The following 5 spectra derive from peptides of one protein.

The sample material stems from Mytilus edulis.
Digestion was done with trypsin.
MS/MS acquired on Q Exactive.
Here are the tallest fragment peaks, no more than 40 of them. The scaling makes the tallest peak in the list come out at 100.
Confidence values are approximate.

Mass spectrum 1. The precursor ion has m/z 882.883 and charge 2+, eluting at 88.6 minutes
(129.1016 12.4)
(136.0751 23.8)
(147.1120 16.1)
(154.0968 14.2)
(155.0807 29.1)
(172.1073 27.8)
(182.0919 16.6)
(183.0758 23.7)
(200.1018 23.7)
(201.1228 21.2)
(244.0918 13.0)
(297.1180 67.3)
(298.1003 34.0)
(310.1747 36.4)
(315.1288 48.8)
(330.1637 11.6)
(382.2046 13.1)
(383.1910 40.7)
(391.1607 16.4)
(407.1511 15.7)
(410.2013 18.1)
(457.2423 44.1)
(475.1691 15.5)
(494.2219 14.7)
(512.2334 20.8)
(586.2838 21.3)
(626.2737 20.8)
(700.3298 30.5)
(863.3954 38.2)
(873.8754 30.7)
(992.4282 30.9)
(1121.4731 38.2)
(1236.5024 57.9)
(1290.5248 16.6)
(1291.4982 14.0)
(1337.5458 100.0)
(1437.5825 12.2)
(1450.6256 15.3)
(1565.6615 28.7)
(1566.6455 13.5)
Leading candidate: QADITDEEYNEFYK
Match probability: 0.99
Annotation:
ion	m/z
y1-H2O	129.1016
immonium Y	136.0751
y1	147.1120
a2	172.1073
b2-H2O	182.0919
b2-NH3	183.0758
b2	200.1018
int(NE)	244.0918
b3-H2O	297.1180
b3-NH3	298.1003
y2	310.1747
b3	315.1288
int(DIT)	330.1637
int(NEF)	391.1607
int(EYN)	407.1511
b4-H2O	410.2013
y3	457.2423
b5-NH3	512.2334
y4	586.2838
b6-H2O	626.2737
y5	700.3298
y6	863.3954
parent-H2O²⁺	873.8754
y7	992.4282
y8	1121.4731
y9	1236.5024
b11-NH3	1291.4982
y10	1337.5458
b12-H2O	1437.5825
y11	1450.6256
y12	1565.6615

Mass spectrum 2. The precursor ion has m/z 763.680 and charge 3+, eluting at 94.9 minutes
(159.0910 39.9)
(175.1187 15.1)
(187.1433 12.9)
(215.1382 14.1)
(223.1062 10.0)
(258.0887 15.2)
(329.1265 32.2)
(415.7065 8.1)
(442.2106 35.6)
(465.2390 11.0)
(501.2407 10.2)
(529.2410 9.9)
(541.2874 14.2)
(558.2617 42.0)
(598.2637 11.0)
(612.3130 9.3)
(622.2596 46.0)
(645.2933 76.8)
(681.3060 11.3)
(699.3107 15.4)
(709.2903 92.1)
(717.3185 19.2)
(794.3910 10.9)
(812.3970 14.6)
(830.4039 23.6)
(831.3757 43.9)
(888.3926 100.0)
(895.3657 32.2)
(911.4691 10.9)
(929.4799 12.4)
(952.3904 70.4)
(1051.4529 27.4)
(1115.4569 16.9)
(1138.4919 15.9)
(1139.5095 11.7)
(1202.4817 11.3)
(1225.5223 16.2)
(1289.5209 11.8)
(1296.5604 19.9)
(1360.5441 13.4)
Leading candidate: LTSSPC[Carbamidomethyl]ALVASSYGWSGNM[Oxidation]ER
Match probability: 0.99
Annotation:
ion	m/z
immonium W	159.0910
y1	175.1187
a2	187.1433
b2	215.1382
int(PC[Carbamidomethyl])	258.0887
int(PC[Carbamidomethyl]A)	329.1265
int(PC[Carbamidomethyl]AL)	442.2106
y4-CH4SO	501.2407
y5-CH4SO	558.2617
int(PC[Carbamidomethyl]ALVA)	612.3130
y5	622.2596
y6-CH4SO	645.2933
b7-H2O	699.3107
y6	709.2903
b7	717.3185
b8-H2O	812.3970
b8	830.4039
y7-CH4SO	831.3757
y8-CH4SO	888.3926
y7	895.3657
b9-H2O	911.4691
b9	929.4799
y8	952.3904
y9-CH4SO	1051.4529
y9	1115.4569
y10-CH4SO	1138.4919
y10	1202.4817
y11-CH4SO	1225.5223
y11	1289.5209
y12-CH4SO	1296.5604
y12	1360.5441

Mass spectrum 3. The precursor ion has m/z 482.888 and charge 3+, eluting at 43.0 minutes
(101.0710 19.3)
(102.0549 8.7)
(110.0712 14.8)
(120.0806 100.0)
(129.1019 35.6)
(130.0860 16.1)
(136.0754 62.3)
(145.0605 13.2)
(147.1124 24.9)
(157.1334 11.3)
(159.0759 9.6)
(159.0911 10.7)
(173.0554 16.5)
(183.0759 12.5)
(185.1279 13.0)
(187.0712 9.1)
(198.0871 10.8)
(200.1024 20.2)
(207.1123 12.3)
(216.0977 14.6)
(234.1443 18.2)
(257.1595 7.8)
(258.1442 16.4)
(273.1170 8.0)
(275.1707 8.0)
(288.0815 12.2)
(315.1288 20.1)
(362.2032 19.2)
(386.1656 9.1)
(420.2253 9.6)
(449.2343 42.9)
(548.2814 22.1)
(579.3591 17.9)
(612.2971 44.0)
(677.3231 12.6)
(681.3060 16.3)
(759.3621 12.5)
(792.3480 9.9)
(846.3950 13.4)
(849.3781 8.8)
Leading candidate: AQDASQSFYSSQK
Match probability: 0.99
Annotation:
ion	m/z
immonium Q	101.0710
immonium F	120.0806
y1-H2O	129.1019
y1-NH3	130.0860
immonium Y	136.0754
y1	147.1124
int(AS)	159.0759
b2-NH3	183.0759
int(DA)	187.0712
int(SQ-H2O)	198.0871
b2	200.1024
int(SQ)	216.0977
y2-H2O	257.1595
y2-NH3	258.1442
y2	275.1707
b3	315.1288
y3	362.2032
b4	386.1656
y4	449.2343
y5	612.2971
y6	759.3621
y7	846.3950

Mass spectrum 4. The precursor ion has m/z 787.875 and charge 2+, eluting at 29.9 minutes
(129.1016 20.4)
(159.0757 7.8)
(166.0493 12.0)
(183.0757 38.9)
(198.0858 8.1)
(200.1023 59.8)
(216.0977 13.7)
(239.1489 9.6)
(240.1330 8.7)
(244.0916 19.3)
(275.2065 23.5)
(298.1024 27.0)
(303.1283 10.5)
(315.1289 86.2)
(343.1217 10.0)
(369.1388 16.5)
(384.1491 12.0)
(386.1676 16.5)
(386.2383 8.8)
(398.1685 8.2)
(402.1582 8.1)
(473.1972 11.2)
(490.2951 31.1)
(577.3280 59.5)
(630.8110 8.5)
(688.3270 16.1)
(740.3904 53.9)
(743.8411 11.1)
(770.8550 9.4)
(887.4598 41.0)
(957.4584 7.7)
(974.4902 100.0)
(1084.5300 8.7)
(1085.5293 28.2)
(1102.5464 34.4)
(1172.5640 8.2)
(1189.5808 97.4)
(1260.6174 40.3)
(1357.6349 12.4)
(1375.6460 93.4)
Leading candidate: AQDASQSFYSSQKK
Match probability: 0.99
Annotation:
ion	m/z
y1-H2O	129.1016
int(AS)	159.0757
b2-NH3	183.0757
int(SQ-H2O)	198.0858
b2	200.1023
int(SQ)	216.0977
int(QD)	244.0916
y2	275.2065
b3-NH3	298.1024
int(SQS)	303.1283
b3	315.1289
b4-NH3	369.1388
b4	386.1676
y3-NH3	386.2383
int(SFY)	398.1685
int(QDAS)	402.1582
b5	473.1972
y4	490.2951
y5	577.3280
y11²⁺	630.8110
y12²⁺	688.3270
y6	740.3904
y13-NH3²⁺	743.8411
y7	887.4598
y8-NH3	957.4584
y8	974.4902
y9-H2O	1084.5300
y9-NH3	1085.5293
y9	1102.5464
y10-NH3	1172.5640
y10	1189.5808
y11	1260.6174
y12-H2O	1357.6349
y12	1375.6460

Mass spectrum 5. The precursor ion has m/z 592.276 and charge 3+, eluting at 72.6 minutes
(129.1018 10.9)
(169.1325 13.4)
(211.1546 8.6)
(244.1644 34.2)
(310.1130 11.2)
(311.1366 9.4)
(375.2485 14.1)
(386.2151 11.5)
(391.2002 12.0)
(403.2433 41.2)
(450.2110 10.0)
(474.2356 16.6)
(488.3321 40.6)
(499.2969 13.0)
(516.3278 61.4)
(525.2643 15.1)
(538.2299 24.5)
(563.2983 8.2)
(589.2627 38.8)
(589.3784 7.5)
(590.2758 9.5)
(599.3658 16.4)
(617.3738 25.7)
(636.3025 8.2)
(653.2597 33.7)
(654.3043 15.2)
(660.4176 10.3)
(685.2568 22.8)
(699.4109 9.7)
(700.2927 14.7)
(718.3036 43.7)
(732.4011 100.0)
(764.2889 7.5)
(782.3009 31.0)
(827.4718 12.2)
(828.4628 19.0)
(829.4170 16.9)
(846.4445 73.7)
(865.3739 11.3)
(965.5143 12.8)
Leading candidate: RVFITDNFEDM[Oxidation]M[Oxidation]PK
Match probability: 0.99
Annotation:
ion	m/z
y1-H2O	129.1018
y2	244.1644
a3	375.2485
b3-NH3	386.2151
y3	391.2002
b3	403.2433
y4-CH4SO	474.2356
a4	488.3321
b4-NH3	499.2969
b4	516.3278
y4	538.2299
y5-CH4SO	589.2627
a5	589.3784
b5-H2O	599.3658
b5	617.3738
y5	653.2597
y6-CH4SO	718.3036
b6	732.4011
y6-H2O	764.2889
y6	782.3009
b7-NH3	829.4170
b7	846.4445
y7-CH4SO	865.3739

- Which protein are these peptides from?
  HSP90B (MEDL_30224, A0A8S3SEB5).

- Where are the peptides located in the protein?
  QADITDEEYNEFYK (12-25), RVFITDNFEDMMPK (79-92), LTSSPCALVASSYGWSGNMER (303-323), AQDASQSFYSSQK (333-345), AQDASQSFYSSQKK (333-346).

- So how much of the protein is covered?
  63 of 430 amino acid residues (15%).